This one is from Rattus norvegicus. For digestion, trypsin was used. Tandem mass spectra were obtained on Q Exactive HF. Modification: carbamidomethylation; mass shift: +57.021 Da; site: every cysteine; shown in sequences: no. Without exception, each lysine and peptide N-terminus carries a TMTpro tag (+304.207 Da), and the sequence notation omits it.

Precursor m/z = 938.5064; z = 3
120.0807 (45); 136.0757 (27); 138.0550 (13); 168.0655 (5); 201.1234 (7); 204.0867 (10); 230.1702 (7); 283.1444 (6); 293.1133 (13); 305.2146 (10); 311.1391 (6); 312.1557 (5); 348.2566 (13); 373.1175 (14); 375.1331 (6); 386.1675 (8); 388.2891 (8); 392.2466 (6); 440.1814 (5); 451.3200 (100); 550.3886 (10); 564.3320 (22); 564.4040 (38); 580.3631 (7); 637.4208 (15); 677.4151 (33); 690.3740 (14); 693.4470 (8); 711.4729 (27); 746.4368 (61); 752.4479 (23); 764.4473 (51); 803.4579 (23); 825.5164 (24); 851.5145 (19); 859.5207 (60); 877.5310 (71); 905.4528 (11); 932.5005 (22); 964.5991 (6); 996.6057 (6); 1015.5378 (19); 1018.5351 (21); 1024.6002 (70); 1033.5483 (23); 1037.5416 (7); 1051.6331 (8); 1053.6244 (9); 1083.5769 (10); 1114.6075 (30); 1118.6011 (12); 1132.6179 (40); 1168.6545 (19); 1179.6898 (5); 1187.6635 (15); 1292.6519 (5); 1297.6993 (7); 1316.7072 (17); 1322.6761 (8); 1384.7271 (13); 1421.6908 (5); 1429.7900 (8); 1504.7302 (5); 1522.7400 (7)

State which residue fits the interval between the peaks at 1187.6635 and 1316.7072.
Observed 129.0437, residue mass 129.0426, matched to glutamate (E).

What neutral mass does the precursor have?
Computed: 2812.497 Da. Method: (m/z − 1.00728) × 3.

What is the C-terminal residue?
Lysine, K.

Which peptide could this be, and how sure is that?
STAISLFYELSEN[Deamidated]DLNFIK
Certainty: 99%
Other candidates: none

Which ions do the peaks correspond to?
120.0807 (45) [imm F]; 136.0757 (27) [imm Y]; 138.0550 (13) [unassigned]; 168.0655 (5) [unassigned]; 201.1234 (7) [internal-IS]; 204.0867 (10) [unassigned]; 230.1702 (7) [unassigned]; 283.1444 (6) [internal-FY-CO]; 293.1133 (13) [internal-YE]; 305.2146 (10) [cleaved tag]; 311.1391 (6) [internal-FY]; 312.1557 (5) [unassigned]; 348.2566 (13) [unassigned]; 373.1175 (14) [unassigned]; 375.1331 (6) [unassigned]; 386.1675 (8) [unassigned]; 388.2891 (8) [unassigned]; 392.2466 (6) [b1]; 440.1814 (5) [internal-FYE]; 451.3200 (100) [y1]; 550.3886 (10) [unassigned]; 564.3320 (22) [b3]; 564.4040 (38) [y2]; 580.3631 (7) [unassigned]; 637.4208 (15) [unassigned]; 677.4151 (33) [b4]; 690.3740 (14) [unassigned]; 693.4470 (8) [unassigned]; 711.4729 (27) [y3]; 746.4368 (61) [b5-H2O]; 752.4479 (23) [unassigned]; 764.4473 (51) [b5]; 803.4579 (23) [unassigned]; 825.5164 (24) [y4]; 851.5145 (19) [unassigned]; 859.5207 (60) [b6-H2O]; 877.5310 (71) [b6]; 905.4528 (11) [unassigned]; 932.5005 (22) [precursor-H2O+++]; 964.5991 (6) [unassigned]; 996.6057 (6) [a7]; 1015.5378 (19) [unassigned]; 1018.5351 (21) [unassigned]; 1024.6002 (70) [b7]; 1033.5483 (23) [unassigned]; 1037.5416 (7) [unassigned]; 1051.6331 (8) [unassigned]; 1053.6244 (9) [y6]; 1083.5769 (10) [unassigned]; 1114.6075 (30) [unassigned]; 1118.6011 (12) [unassigned]; 1132.6179 (40) [unassigned]; 1168.6545 (19) [y7]; 1179.6898 (5) [unassigned]; 1187.6635 (15) [b8]; 1292.6519 (5) [unassigned]; 1297.6993 (7) [y8]; 1316.7072 (17) [b9]; 1322.6761 (8) [unassigned]; 1384.7271 (13) [y9]; 1421.6908 (5) [unassigned]; 1429.7900 (8) [b10]; 1504.7302 (5) [unassigned]; 1522.7400 (7) [unassigned]

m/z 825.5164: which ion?
The ion observed at m/z 825.5164 is y4. It represents the last 4 residues (NFIK), charge 1+.